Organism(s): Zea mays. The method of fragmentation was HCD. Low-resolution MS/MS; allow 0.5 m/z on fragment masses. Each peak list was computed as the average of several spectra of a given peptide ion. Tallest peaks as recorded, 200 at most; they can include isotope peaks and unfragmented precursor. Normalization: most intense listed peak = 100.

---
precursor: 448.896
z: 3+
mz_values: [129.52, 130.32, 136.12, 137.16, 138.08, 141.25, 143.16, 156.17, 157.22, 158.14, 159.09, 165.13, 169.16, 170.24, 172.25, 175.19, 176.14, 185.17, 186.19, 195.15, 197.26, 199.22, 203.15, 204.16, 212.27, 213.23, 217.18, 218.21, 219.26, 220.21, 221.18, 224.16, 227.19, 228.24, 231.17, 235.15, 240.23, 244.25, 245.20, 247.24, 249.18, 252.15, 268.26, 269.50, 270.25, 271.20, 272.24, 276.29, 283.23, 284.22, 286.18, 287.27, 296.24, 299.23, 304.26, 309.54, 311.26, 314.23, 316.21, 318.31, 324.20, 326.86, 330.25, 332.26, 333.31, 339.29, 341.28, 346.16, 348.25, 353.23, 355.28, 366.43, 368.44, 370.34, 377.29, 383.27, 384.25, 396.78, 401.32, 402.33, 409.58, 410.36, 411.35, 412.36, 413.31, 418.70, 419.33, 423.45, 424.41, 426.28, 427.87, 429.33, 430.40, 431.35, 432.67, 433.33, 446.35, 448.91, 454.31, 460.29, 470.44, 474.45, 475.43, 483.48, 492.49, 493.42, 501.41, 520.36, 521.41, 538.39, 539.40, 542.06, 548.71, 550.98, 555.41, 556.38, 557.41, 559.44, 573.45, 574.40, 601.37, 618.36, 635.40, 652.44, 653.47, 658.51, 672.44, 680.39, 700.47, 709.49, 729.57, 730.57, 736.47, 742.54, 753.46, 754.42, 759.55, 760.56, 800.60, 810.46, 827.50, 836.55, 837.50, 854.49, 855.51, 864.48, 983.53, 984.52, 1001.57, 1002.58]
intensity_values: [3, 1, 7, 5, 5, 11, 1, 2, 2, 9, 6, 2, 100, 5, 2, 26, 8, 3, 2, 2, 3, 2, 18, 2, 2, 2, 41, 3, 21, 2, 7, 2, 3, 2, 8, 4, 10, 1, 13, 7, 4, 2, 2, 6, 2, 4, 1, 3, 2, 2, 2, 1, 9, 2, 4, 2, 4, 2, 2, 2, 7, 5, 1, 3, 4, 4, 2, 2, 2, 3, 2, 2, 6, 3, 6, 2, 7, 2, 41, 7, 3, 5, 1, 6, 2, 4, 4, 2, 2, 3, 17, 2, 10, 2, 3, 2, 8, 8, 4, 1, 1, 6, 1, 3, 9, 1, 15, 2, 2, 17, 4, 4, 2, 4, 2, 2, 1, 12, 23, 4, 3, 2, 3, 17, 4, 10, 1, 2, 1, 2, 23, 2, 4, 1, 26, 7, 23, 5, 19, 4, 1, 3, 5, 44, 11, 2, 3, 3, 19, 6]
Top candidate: LMVFTTNHPER
Assignment confidence: 99%
Cleavages seen: 9 of 10
Residues whose order the peaks leave open: L1-M2
Identified fragments: 854.49 y7, 401.32 y3, 217.18 a2, 753.46 y6, 175.19 y1, 1001.57 y8, 427.87 y7^2, 538.39 y4, 652.44 y5, 501.41 y8^2, 245.20 b2, 855.51 y7 iso1, 492.49 y8-H2O^2, 158.14 y1-NH3, 754.42 y6 iso1, 402.33 y3 iso1, 377.29 y6^2, 1002.58 y8 iso1, 539.40 y4 iso1, 304.26 y2, 653.47 y5 iso1, 227.19 b2-H2O, 157.22 y1-H2O